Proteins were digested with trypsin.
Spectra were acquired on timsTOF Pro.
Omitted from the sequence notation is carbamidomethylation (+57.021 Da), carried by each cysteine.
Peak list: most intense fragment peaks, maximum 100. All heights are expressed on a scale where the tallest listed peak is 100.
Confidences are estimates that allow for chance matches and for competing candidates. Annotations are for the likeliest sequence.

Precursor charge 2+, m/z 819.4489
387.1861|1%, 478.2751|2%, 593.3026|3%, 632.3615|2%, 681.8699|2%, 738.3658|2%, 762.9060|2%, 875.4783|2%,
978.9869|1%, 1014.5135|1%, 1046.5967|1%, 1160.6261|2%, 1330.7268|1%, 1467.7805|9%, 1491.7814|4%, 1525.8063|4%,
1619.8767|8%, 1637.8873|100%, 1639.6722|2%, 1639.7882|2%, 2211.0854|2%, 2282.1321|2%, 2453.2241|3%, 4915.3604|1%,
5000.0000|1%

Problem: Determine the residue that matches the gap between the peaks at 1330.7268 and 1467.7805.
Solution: A residue mass of 137.0589, that of histidine (H), matches the observed gap of 137.0537.

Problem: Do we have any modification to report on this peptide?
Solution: No reportable modification.

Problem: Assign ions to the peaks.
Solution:
  632.3615 y5
  875.4783 y7
  1160.6261 y10
  1330.7268 y12
  1467.7805 y13
  762.9060 y14++
  478.2751 b5
  593.3026 b6
  681.8699 b13++
  1491.7814 b14
  387.1861 y3-H2O
  1637.8873 p

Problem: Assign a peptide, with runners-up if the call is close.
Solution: IGHGIDAVKDKVEEK
How sure: 99%
Not ruled out: none in contention

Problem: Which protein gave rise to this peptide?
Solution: Uncharacterized protein (EDS130_LOCUS563, A0A813WNB6, Adineta ricciae), residues 42 to 56 (other genes whose proteins hold it: 6).

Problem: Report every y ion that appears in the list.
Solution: y5, y7, y10, y12, y13 and y14.